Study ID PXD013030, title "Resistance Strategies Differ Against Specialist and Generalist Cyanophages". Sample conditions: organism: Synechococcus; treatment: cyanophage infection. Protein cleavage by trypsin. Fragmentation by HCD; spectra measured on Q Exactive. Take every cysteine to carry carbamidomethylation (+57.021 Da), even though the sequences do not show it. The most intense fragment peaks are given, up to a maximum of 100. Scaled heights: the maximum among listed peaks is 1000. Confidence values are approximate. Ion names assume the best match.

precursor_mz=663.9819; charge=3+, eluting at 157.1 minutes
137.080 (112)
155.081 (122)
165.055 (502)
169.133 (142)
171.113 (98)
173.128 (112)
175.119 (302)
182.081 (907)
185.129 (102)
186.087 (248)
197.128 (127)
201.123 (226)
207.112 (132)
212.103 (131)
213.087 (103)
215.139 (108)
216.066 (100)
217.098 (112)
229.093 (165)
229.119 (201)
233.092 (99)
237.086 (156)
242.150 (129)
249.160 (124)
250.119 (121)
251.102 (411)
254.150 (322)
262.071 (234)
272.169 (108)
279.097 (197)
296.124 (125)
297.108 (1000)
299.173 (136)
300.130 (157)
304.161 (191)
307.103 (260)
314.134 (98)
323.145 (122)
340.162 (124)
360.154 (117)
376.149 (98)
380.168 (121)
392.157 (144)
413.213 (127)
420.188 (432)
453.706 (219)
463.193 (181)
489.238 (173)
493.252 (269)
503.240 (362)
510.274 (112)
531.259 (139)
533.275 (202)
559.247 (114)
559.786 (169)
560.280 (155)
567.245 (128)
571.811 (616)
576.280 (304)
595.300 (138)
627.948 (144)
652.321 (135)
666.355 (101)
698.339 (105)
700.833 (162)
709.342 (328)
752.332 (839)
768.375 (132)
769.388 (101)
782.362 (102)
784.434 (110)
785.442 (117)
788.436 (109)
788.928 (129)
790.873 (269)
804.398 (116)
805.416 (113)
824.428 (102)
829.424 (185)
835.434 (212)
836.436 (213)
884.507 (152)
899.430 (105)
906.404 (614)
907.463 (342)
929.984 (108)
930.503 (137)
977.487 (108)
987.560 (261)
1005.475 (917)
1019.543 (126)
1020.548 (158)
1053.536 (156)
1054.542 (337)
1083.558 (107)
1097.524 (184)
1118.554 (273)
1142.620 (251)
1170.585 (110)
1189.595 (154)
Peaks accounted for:
| m/z | ion |
|---|---|
| 182.08 | y1 +Y |
| 297.11 | y2 +D |
| 186.09 | b2 +AN |
| 323.15 | b3 +H |
| 380.17 | b4 +G |
| 493.25 | b5 +I |
| 752.33 | b8 +SGD |
| 906.40 | b10 +PG |
| 453.71 | b10^2 |
| 1005.48 | b11 +V |
| 503.24 | b11^2 |
| 1118.55 | b12 +I |
| 559.79 | b12^2 |
| 1189.60 | b13 +A |
| 595.30 | b13^2 |
| 652.32 | b14^2 +N |
| 709.34 | b15^2 +N |
| 790.87 | b16^2 +Y |
| 279.10 | y2-H2O |
| 700.83 | b15-NH3^2 |
| 782.36 | b16-NH3^2 |
| 254.15 | int(PGV) |
| 299.17 | int(IAN) |
| 300.13 | int(ANN) |
| 392.16 | int(NNY) |
| 413.21 | int(IANN) |
| 463.19 | int(ANNY) |
Proposed peptide: ANHGISGDPGVIANNYIDY [almost certain, 99%]
PTMs: none
Formula: C87H128N24O30
Theoretical neutral mass: 1988.9228 Da
Share of listed intensity explained: 41%
Backbone bonds with an ion: 14 of 18
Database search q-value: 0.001